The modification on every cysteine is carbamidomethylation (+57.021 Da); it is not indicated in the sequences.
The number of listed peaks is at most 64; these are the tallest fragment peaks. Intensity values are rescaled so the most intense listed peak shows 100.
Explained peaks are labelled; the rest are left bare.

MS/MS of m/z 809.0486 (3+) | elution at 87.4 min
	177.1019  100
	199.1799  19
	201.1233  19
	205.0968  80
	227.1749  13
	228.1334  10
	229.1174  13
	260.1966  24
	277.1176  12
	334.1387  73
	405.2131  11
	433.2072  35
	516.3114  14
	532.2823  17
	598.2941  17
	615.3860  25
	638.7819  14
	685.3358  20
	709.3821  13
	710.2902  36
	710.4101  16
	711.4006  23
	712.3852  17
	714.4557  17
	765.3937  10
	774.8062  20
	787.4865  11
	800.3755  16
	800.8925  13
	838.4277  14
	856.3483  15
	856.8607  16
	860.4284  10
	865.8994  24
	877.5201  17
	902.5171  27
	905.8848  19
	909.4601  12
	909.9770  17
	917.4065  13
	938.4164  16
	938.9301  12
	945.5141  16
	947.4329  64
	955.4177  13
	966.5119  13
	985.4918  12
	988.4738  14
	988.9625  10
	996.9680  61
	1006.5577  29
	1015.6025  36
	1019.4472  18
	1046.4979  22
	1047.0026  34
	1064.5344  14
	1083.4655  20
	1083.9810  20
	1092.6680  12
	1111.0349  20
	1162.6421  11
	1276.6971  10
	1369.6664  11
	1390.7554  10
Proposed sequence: no reliable match

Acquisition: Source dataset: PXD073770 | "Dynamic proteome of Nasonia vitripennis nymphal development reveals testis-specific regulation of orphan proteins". Sample species: Nasonia vitripennis. Peptides were produced with trypsin as the protease. Data were collected on Q Exactive HF.